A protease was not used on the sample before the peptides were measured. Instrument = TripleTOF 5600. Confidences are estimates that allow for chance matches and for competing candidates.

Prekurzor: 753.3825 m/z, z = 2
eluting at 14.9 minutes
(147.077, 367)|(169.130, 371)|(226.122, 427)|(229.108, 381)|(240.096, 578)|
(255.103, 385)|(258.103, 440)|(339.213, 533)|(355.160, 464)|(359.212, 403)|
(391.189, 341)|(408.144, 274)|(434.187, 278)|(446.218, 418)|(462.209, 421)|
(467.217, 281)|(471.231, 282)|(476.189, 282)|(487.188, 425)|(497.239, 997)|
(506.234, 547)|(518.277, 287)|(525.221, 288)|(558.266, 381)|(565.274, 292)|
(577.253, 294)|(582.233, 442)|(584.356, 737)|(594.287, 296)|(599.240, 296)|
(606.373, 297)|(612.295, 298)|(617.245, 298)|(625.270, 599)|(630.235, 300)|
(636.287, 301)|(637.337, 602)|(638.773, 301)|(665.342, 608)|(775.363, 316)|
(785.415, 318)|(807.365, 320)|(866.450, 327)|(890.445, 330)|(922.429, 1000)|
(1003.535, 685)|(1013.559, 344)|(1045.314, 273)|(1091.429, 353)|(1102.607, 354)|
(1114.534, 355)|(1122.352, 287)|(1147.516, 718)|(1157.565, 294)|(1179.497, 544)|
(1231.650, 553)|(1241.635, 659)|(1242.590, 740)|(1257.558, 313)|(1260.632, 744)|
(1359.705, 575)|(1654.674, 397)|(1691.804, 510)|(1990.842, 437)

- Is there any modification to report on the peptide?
  No, nothing to report.

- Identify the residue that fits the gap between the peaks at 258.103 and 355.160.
  The separation is 97.057, consistent with proline (P) at residue mass 97.053.

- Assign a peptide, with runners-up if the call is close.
  EQPPTSNPAPQIVQ
Match confidence: 99%

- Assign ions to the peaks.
  147.077 (y1), 240.096 (b2-H2O), 258.103 (b2), 355.160 (b3), 434.187 (b4-H2O), 497.239 (int. PPTSN), 584.356 (y5), 594.287 (int. PPTSNP), 866.450 (y8), 922.429 (b9), 1147.516 (b11), 1231.650 (y12-NH3), 1242.590 (b12-H2O), 1260.632 (b12), 1359.705 (b13)

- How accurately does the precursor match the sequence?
  Error in ppm: -1.1 (calculated m/z 753.3834).

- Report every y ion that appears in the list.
  y1, y5 and y8.

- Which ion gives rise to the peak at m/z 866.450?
  The annotation at m/z 866.450 is y8, which stands for the last 8 residues (NPAPQIVQ), charge 1+.